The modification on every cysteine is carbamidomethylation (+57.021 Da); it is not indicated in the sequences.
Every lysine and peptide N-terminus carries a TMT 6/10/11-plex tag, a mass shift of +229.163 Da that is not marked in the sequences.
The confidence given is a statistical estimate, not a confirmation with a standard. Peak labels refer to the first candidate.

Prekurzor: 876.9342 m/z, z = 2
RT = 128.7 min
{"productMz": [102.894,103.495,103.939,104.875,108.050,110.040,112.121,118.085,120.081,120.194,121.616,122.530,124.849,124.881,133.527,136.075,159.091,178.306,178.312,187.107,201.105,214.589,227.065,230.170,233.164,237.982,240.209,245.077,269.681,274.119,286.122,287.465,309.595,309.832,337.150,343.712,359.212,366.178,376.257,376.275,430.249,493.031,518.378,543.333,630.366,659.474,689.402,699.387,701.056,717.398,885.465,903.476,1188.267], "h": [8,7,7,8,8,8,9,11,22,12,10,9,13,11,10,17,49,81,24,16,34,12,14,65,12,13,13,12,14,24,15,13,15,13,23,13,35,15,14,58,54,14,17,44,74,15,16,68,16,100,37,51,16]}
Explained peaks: {"359.21": "b1 +E", "430.25": "b2 +A", "543.33": "b3 +L", "630.37": "b4 +S", "717.40": "b5 +S", "903.48": "b6 +W", "699.39": "b5-18", "885.47": "b6-18", "689.40": "a5", "274.12": "SW internal", "120.08": "imm. F", "159.09": "imm. W", "230.17": "cleaved tag"}
Candidate: EALSSWLQDGVDGF (0.70) or none of these (0.30)

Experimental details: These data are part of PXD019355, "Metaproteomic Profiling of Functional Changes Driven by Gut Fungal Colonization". Taxon: Mus musculus. Conditions of this sample: material: jejunal tissue. The proteins underwent trypsin digestion. Mass spectrometer Orbitrap Fusion Lumos, fragmentation HCD.